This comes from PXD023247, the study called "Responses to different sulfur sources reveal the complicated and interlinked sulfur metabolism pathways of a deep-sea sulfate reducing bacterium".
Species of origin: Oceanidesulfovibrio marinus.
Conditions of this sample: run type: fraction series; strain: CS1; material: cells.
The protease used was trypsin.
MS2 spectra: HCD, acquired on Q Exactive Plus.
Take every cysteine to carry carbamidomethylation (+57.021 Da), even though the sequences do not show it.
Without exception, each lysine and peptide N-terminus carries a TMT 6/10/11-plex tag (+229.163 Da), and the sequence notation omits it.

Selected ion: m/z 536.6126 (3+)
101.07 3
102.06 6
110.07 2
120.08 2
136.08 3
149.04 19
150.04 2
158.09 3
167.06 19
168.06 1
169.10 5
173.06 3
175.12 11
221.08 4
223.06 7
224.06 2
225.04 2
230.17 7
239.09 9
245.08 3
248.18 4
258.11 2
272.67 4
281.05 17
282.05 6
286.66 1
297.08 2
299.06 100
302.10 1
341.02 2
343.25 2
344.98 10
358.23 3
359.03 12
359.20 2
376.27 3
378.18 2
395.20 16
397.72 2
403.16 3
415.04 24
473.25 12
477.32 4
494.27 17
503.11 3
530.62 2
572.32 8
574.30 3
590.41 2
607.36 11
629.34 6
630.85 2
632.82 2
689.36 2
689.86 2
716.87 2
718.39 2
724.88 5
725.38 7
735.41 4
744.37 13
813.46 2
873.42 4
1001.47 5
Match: QDVGDEQLVGYR
Confidence: firm
Calculated monoisotopic mass: 1606.8154 Da
Matched intensity: 31%
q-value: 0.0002
Protein: 4Fe-4S dicluster domain-containing protein (DQK91_03465, A0A6P1ZMU3)
Protein positions: 55-66
Neutral mass: 1606.816 Da
Order not fixed by the main ion series: G10-Y11
Peak identities: imm Q at 101.07 | imm E at 102.06 | imm Y at 136.08 | y1-NH3 at 158.09 | y1 at 175.12 | intact tag at 230.17 | int. GDE at 302.10 | b1 at 358.23 | y3-NH3 at 378.18 | y3 at 395.20 | b2 at 473.25 | y4 at 494.27 | b3 at 572.32 | y5 at 607.36 | b4 at 629.34 | y6-NH3 at 718.39 | y6 at 735.41 | b5 at 744.37 | b6 at 873.42 | b7 at 1001.47